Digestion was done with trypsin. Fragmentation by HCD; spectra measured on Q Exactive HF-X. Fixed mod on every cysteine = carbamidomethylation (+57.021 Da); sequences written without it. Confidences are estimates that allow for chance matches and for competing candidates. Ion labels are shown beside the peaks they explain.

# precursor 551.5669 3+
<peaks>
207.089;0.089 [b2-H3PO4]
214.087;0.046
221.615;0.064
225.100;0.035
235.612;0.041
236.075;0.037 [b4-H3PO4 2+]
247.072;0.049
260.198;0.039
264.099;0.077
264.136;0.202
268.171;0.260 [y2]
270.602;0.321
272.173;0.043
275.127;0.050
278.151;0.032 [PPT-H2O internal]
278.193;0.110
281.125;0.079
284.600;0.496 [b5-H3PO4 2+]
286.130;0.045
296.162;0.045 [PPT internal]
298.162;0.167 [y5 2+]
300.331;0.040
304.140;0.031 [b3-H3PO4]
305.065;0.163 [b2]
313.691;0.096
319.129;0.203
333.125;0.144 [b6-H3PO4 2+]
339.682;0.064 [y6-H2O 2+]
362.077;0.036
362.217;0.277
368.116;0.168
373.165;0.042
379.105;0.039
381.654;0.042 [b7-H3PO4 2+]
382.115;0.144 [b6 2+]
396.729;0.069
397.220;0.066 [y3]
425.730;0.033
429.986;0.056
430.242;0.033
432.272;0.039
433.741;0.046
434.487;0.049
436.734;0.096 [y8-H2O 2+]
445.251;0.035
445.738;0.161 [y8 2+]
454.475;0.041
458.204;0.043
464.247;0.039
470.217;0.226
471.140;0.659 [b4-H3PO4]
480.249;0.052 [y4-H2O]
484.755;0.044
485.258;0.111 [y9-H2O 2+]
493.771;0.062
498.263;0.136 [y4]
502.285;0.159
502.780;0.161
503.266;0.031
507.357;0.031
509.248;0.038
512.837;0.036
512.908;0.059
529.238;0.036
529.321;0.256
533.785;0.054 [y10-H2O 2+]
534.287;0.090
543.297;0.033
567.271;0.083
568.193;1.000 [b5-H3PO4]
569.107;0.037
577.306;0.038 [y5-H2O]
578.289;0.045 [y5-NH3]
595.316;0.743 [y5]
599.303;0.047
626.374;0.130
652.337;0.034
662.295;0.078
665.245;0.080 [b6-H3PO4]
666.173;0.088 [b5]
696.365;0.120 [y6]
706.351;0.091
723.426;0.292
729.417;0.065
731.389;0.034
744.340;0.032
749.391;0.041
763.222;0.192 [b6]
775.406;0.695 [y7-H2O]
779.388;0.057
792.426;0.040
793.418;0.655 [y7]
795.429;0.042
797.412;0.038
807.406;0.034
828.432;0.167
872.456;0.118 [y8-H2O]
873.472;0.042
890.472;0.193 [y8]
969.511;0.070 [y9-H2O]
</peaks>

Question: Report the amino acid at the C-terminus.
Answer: Arginine, i.e. R.

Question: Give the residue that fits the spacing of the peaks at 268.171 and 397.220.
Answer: The spacing of 129.049 matches glutamate (E), whose residue mass is 129.043.

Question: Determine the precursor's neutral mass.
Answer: 1651.679 Da. Working: subtract the proton mass 1.00728 from the m/z, then multiply by 3.

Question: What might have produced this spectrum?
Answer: {"HS[+79.9663]PS[+79.9663]PPPPTPTESR[+6.0201]": "confident"}

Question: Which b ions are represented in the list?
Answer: b2, b5 and b6.

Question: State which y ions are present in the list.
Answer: y2, y3, y4, y5, y6, y7 and y8.